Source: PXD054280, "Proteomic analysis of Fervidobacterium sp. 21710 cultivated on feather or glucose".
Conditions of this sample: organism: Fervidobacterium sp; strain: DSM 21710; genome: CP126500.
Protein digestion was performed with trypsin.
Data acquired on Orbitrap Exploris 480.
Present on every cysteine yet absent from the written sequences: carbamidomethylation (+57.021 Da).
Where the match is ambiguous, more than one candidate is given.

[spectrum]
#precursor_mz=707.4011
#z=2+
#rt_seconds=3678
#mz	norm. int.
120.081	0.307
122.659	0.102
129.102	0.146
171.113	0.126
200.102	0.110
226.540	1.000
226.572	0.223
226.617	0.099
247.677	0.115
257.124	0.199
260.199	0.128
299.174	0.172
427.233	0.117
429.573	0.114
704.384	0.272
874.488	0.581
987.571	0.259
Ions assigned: y_2 at 260.199, y_6 at 704.384, y_8 at 874.488, y_9 at 987.571, b_2 at 171.113, b_3 at 299.174, b_4 at 427.233, y_1-H2O at 129.102, int AQ at 200.102, int QQ at 257.124
Matches: {"VAQQIGISVEELK": "99%"}
Formula: C62H108N16O21; Intensity explained: 52%; Backbone bonds with an ion: 6 of 12; Protein match: Pyruvate, phosphate dikinase (ENT78_04970, A0A7V4NGH9); Neutral mass: 1412.788 Da